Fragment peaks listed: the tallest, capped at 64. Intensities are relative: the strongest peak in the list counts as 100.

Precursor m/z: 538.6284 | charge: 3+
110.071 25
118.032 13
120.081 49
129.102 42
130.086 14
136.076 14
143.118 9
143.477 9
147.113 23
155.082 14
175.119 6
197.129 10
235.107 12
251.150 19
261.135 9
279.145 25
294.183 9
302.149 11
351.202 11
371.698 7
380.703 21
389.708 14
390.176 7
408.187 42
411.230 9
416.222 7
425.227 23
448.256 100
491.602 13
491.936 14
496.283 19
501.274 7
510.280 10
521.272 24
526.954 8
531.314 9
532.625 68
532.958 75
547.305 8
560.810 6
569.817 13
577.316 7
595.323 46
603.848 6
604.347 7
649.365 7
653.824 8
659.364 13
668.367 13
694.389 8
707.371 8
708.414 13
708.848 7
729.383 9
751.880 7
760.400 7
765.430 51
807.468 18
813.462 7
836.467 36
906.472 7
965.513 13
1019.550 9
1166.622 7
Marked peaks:
y1 +K 147.113
y2 +F 294.183
y3 +G 351.202
y4 +P 448.256
y5 +F 595.323
y6 +L 708.414
y7 +G 765.430
y8 +A 836.467
y9 +E 965.513
y10++ +K 547.305
y11++ +L 603.848
y12++ +E 668.367
y13+++ +H 491.602
b2 +[Formyl]-LH 279.145
b3 +E 408.187
b4 +L 521.272
b5 +K 649.365
b6++ +E 389.708
b7++ +A 425.227
b8 +G 906.472
b9 +L 1019.550
b9++ 510.280
b10 +F 1166.622
y1-H2O 129.102
y1-NH3 130.086
y12-H2O++ 659.364
b3-H2O 390.176
b6-H2O 760.400
b6-H2O++ 380.703
b7-H2O++ 416.222
b9-H2O++ 501.274
a2 251.150
precursor-H2O+++ 532.625
internal PG 155.082
internal FPG 302.149
H immonium 110.071
F immonium 120.081
y13+++ iso1 491.936
precursor-H2O+++ iso1 532.958
y11++ iso1 604.347
Sequence: [Formyl]-LHELKEAGLFPGFK (prob. 90%)
Modified residues: formylation on the N-terminus
Cleavages seen: 13 of 13
From protein: Chromosome condensation protein dpy-27 (dpy-27, P48996)
Position in protein: 611-624
Observed mass: 1612.863 Da
Order not fixed by the main ion series: none

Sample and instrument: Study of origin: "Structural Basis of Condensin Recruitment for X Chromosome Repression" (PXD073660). Organism: Caenorhabditis elegans. Conditions of this sample: treatment: BS3 cross-linking; dose: 0.5 mM BS3; extract: in-gel trypsin digest of cross-linked bands. Protein cleavage by trypsin. The mass spectrometer was Orbitrap Ascend.